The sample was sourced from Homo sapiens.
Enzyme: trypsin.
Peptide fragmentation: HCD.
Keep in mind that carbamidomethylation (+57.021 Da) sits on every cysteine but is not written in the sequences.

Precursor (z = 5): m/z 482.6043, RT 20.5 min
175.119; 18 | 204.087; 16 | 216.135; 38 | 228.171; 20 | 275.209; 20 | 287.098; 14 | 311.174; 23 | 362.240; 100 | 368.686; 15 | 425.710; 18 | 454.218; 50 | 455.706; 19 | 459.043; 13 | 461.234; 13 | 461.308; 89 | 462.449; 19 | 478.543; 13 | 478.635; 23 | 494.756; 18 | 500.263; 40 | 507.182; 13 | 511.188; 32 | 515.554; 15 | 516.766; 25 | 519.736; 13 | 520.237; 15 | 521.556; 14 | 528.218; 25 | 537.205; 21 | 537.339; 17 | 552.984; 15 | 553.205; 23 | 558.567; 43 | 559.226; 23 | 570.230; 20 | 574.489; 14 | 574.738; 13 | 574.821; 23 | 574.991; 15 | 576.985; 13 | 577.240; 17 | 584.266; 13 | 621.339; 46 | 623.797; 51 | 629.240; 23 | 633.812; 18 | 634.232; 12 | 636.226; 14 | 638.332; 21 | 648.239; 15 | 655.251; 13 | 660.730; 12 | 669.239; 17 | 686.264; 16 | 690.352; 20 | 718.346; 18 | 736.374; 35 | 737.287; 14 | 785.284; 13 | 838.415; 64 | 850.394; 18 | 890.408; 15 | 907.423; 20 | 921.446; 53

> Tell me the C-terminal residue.
K (lysine).

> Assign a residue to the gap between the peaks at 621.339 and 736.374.
Here the gap is 115.035, a match for aspartate (D) with its residue mass of 115.027.

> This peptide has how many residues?
It contains 20 residues.

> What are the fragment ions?
275.209 [y2 +KK], 362.240 [y3 +S], 461.308 [y4 +V], 621.339 [y5 +C], 311.174 [y5 2+], 736.374 [y6 +D], 368.686 [y6 2+], 425.710 [y7 2+ +N], 907.423 [y8 +G], 454.218 [y8 2+], 519.736 [y9 2+ +M], 584.266 [y10 2+ +E], 478.543 [y12 3+ +HE], 521.556 [y13 3+ +E], 686.264 [b11 2+], 718.346 [y6-H2O], 890.408 [y8-NH3], 570.230 [b5-NH3], 287.098 [GND internal], 520.237 [y9 2+ iso1]

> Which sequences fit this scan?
{"NSDRNMEEHEEMGNDCVSKK": "99%"}

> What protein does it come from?
Centromere protein C (CENPC, Q03188), residues 457 to 476.

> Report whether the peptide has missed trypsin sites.
The count is 2, after R4 and K19.